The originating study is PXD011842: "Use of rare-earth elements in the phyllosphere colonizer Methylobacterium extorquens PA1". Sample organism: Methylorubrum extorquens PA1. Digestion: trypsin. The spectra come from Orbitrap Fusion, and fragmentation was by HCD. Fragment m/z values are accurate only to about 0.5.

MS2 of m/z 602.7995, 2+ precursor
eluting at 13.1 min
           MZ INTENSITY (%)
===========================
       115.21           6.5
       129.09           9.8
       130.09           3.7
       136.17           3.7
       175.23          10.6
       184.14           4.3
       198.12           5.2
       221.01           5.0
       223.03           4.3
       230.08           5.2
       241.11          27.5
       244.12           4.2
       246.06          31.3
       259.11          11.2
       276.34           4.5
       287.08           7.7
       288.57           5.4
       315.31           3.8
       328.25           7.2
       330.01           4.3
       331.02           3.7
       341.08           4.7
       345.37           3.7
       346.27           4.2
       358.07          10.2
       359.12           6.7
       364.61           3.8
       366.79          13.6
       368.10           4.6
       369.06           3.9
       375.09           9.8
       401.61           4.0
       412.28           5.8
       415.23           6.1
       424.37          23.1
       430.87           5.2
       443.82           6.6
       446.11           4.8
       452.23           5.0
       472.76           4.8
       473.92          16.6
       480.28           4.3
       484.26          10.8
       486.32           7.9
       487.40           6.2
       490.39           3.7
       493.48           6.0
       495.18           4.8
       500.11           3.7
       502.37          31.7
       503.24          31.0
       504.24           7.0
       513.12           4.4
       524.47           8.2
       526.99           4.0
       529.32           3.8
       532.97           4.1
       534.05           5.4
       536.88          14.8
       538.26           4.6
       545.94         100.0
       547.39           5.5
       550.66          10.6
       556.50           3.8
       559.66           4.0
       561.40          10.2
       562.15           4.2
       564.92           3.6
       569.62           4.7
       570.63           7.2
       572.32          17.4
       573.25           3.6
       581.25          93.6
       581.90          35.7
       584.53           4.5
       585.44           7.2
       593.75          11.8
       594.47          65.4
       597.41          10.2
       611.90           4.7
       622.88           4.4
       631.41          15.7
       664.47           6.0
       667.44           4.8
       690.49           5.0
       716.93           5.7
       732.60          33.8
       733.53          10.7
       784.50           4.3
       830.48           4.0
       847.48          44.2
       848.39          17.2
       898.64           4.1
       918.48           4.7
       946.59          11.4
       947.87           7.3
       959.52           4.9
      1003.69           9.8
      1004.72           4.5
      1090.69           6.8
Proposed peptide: [Carbamyl]-ASGVDTKQEAR 0.80
Neutral mass: 1203.584 Da
Ion assignments:
y10++: 545.94
y7: 847.48
y6: 732.60
y9++: 502.37
y2: 246.06
b3-H2O: 241.11
y7++: 424.37
y7 iso1: 848.39
y8++: 473.92
y5: 631.41
y10-H2O++: 536.88
y6++: 366.79
precursor-H2O++: 593.75
y8: 946.59
b3: 259.11
y6 iso1: 733.53
y1: 175.23
y9: 1003.69
y3: 375.09
y4-NH3: 486.32
y10: 1090.69
b1: 115.21
b9: 959.52
y9 iso1: 1004.72
b2-H2O: 184.14